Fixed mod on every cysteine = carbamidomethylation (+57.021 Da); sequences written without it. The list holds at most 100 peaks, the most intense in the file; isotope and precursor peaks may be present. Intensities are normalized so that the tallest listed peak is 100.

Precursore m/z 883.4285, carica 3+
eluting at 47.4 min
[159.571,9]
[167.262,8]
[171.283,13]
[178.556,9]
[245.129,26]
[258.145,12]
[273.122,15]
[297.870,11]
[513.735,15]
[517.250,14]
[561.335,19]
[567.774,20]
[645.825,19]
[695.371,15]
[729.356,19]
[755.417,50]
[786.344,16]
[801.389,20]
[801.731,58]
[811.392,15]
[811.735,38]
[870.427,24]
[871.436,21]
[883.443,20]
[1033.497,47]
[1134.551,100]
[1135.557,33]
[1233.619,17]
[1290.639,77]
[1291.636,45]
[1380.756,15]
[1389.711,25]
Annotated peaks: -
Proposed peptides: no peptide assigned

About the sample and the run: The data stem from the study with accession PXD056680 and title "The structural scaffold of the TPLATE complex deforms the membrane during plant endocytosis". Origin (species): Arabidopsis thaliana. The sample was digested using trypsin.